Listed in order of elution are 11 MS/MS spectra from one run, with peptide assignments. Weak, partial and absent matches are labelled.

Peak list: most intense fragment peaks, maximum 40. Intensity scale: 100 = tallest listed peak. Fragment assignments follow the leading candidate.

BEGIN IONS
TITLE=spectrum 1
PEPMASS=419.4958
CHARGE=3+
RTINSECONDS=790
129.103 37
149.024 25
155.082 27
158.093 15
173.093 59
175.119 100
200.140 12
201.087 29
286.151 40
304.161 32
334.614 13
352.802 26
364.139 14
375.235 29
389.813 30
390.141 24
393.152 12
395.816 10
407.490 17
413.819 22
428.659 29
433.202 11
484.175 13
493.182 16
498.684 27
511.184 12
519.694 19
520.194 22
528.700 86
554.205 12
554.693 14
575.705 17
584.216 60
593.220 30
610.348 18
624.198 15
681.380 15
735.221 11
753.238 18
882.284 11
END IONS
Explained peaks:
175.119,y1+
528.700,y10++
584.216,y11-H2O++
173.093,a2+
286.151,y2-H2O+
304.161,y2+
593.220,y11++
201.087,b2+
155.082,internal PG
352.802,y10+++
413.819,precursor-NH3+++
520.194,y10-H2O++ isotope
519.694,y10-H2O++
753.238,b8+
493.182,y9++
158.093,y1-NH3+
484.175,y9-H2O++
433.202,y3+
735.221,b8-H2O+
395.816,y11+++
Top candidate: AEASSDPGAEER with a calcium ion in place of two protons (+37.947 Da); the site is not settled (probable)

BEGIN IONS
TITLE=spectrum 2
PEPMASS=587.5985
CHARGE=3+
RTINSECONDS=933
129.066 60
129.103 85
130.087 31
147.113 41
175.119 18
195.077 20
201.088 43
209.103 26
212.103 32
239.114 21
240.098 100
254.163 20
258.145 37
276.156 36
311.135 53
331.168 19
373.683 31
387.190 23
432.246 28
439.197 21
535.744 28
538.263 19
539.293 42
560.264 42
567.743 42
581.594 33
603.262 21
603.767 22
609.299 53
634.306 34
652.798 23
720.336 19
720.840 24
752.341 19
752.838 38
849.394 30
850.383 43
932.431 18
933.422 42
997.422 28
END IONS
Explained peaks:
240.098,b2-NH3+
129.103,y1-H2O+
609.299,b6-H2O+
311.135,b3-NH3+
850.383,y7+
201.088,internal AE
567.743,y9++
933.422,y8-CH4SO+
147.113,y1+
752.838,y13++
258.145,y2-H2O+
276.156,y2+
634.306,y5+
581.594,precursor-H2O+++
373.683,b7-H2O++
130.087,y1-NH3+
997.422,y8+
535.744,y9-CH4SO++
209.103,internal AH
720.840,y13-CH4SO++
387.190,y3-H2O+
652.798,y11++
603.767,y10++ isotope
603.262,y10++
239.114,b2-H2O+
439.197,b4-H2O+
538.263,b5-H2O+
Top candidate: QQAEVAHM(+15.99)SQ(+0.98)TQEEK (probable)

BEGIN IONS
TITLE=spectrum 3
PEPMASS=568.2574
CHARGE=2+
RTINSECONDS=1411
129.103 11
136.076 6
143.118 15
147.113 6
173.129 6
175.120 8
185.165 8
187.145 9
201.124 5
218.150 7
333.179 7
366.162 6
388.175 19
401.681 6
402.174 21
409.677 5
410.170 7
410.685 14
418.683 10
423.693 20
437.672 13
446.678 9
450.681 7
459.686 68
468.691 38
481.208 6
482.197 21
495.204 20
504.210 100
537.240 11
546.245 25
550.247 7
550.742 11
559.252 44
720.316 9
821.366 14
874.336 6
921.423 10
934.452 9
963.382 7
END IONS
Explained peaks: no assignments
Top candidate: no peptide assigned

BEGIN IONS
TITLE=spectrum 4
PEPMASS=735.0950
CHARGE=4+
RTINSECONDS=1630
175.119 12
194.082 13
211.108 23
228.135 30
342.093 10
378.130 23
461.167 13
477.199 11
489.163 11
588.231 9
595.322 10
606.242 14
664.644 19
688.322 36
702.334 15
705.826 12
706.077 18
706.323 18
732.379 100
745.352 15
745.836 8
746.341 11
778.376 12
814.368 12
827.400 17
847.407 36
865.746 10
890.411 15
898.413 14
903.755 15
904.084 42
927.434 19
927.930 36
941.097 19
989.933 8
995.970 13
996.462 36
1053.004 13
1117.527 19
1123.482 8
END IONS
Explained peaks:
732.379,y6+
904.084,y22+++
688.322,y11++
996.462,y16++
847.407,y7+
927.930,y15++
228.135,b2+
211.108,b2-NH3+
378.130,internal DDF
664.644,y16+++
1117.527,y18++
827.400,y20+++
890.411,y14-H2O++
702.334,y17+++
1053.004,y17++
175.119,y1+
778.376,y19+++
477.199,internal DDFV
595.322,y5+
865.746,y21+++
588.231,b5-NH3+
Top candidate: VQDDFVEIHGK(+43.01)HNERQDDHGYISR (probable)

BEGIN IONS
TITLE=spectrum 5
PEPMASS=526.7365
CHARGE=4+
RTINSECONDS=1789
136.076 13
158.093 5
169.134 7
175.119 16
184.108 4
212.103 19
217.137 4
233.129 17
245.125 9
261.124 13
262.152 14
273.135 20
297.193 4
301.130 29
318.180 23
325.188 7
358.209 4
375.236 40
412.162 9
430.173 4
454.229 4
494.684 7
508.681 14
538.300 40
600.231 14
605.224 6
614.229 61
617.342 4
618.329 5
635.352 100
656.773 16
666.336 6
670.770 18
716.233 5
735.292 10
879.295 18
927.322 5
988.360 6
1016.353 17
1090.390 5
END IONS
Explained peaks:
635.352,y5+
614.229,b10++
375.236,y3+
538.300,y4+
301.130,b2+
318.180,y5++
273.135,a2+
212.103,internal PN
879.295,b7+
670.770,b11++
233.129,internal PY-CO
1016.353,b8+
175.119,y1+
262.152,y2+
508.681,b8++
136.076,imm(Y)
261.124,internal PY
735.292,b12++
412.162,b3-H2O+
245.125,y2-NH3+
325.188,internal PNL
605.224,b10-H2O++
988.360,a8+
618.329,y5-NH3+
158.093,y1-NH3+
184.108,internal PN-CO
358.209,y3-NH3+
454.229,internal PNLQ(+0.98)
430.173,b3+
617.342,y5-H2O+
Top candidate: HYEC(+57.02)SSDHPNLQ(+0.98)PYLSR (probable)

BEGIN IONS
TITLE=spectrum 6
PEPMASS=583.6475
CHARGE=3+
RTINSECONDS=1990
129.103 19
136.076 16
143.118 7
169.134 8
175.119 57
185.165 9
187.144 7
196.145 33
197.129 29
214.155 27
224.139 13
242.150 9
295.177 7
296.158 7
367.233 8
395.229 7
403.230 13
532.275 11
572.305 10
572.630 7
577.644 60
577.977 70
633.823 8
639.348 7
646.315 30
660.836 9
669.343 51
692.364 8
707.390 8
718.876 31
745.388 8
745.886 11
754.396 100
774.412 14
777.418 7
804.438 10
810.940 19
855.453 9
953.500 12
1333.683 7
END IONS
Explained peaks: no assignments
Top candidate: none found

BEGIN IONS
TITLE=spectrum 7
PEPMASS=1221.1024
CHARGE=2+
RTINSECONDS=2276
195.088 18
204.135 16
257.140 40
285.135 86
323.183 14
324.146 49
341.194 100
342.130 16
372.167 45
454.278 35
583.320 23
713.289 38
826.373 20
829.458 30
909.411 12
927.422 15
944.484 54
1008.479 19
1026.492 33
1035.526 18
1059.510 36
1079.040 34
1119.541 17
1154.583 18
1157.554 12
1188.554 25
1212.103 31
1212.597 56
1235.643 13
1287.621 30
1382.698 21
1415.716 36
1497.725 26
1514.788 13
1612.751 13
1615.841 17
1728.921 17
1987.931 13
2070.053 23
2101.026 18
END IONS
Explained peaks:
341.194,y3+
285.135,b2+
1212.597,precursor-NH3++
944.484,y8+
372.167,b3+
257.140,a2+
713.289,b6+
1059.510,y9+
1415.716,y12+
454.278,y4+
1079.040,y19++
1026.492,b9+
1212.103,precursor-H2O++
1287.621,y11+
829.458,y7+
1497.725,b13+
1188.554,y10+
2070.053,y18+
583.320,y5+
1382.698,b12+
826.373,b7+
1008.479,b9-H2O+
195.088,internal HG
1154.583,b10+
1035.526,y18++
2101.026,b18+
1615.841,y14+
1728.921,y15+
1119.541,b19++
204.135,y2+
342.130,internal PED
927.422,b8+
323.183,y3-H2O+
1612.751,b14+
1987.931,b17+
1235.643,b11-H2O+
1514.788,y13+
909.411,b8-H2O+
Top candidate: HFSPEDLTVKVQ(+0.98)DDFVEIHGK (secure)

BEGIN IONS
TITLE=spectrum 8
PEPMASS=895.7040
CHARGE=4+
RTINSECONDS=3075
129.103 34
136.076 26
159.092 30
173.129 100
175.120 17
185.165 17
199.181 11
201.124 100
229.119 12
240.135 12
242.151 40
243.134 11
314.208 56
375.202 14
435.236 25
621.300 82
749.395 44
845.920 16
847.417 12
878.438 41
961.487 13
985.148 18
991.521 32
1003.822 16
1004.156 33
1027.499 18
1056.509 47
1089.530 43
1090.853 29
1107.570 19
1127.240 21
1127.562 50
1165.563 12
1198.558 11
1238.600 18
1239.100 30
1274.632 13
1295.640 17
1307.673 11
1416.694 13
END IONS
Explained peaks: no assignments
Top candidate: unidentified

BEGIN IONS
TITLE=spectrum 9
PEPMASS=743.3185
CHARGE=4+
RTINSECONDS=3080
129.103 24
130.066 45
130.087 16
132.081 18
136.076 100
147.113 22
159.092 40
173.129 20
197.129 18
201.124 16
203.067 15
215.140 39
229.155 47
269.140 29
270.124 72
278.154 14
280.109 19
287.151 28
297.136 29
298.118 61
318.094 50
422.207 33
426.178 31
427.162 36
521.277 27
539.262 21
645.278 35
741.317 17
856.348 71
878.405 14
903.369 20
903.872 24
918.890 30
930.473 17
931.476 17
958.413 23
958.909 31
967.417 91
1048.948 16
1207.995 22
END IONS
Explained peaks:
136.076,imm(Y)
967.417,y17++
856.348,b7-H2O+
298.118,b2-NH3+
318.094,internal SDD
159.092,imm(W)
427.162,b3-NH3+
422.207,y4+
426.178,b3-H2O+
958.909,y17-NH3++
918.890,y16++
297.136,b2-H2O+
287.151,a2+
521.277,y5+
129.103,y1-H2O+
958.413,y17-H2O++
147.113,y1+
539.262,b4-H2O+
173.129,internal IS-CO
741.317,b6-H2O+
130.087,y1-NH3+
201.124,internal IS
1048.948,y18++
203.067,internal SD
278.154,y2+
Top candidate: QWEISDDYPSLQAMGWFNNEVGSMK and a potassium ion in place of a proton (+37.956 Da), position not fixed by the fragments (uncertain)

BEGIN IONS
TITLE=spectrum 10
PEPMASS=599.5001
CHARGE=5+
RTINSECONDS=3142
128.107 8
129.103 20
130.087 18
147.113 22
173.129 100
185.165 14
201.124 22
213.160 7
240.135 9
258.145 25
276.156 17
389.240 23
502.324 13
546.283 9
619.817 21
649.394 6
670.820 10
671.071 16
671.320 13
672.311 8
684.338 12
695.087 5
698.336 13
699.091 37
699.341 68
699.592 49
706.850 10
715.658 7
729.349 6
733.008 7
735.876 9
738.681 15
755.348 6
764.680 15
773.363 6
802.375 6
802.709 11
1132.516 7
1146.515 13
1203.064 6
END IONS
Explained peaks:
173.129,a2+
258.145,y2-H2O+
389.240,y3+
147.113,y1+
201.124,b2+
129.103,y1-H2O+
130.087,y1-NH3+
276.156,y2+
502.324,y4+
735.876,y12++
1203.064,y20-H2O++
649.394,y5+
Top candidate: SIIVSAGPWVAFEQSNFRGEMFILEK + a potassium ion in place of a proton (+37.956 Da) (site open) (uncertain)

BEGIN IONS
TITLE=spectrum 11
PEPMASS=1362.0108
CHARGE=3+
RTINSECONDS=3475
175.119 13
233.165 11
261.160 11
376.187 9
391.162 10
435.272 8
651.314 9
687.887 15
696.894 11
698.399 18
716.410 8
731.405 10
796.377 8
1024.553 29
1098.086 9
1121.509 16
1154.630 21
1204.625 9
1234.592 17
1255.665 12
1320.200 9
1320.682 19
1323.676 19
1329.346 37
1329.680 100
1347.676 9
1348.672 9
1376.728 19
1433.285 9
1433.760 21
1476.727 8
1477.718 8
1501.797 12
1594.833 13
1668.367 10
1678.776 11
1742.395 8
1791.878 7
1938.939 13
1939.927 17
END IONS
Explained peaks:
1329.680,precursor-H3PO4+++ isotope
1329.346,precursor-H3PO4+++
1024.553,y18-H3PO4++
1154.630,y20-H3PO4++
1376.728,y24-H3PO4++
698.399,y6-H3PO4+
1939.927,b16+ isotope
1234.592,b10+
1121.509,b9+
687.887,y11-H3PO4++
175.119,y1+
1594.833,y28-H3PO4++
1938.939,b16+
1501.797,y26-H3PO4++
1255.665,y22-H3PO4++
233.165,a2+
1678.776,b14+
261.160,b2+
391.162,internal FDQ
1668.367,y29-H3PO4++
731.405,y12-H3PO4++
376.187,b3+
1348.672,b11+ isotope
1098.086,y19-H3PO4++
651.314,b5+
1347.676,b11+
1477.718,b12+ isotope
796.377,y6+
1476.727,b12+
435.272,y3+
1791.878,b15+
Top candidate: LFDQFFGEHLLESDLFPTSTSLSPFYLRPPS(+79.97)FLR (uncertain); LFDQFFGEHLLESDLFPTSTSLS(+79.97)PFYLRPPSFLR (uncertain)
Positional isomers that this scan does not fully resolve.

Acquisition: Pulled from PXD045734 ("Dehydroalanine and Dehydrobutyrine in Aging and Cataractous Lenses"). The analysed material came from Homo sapiens. Conditions of this sample: material: lens fiber cells; extract: urea-soluble fraction. Proteolysis: trypsin. Fragmentation by HCD; spectra measured on Q Exactive.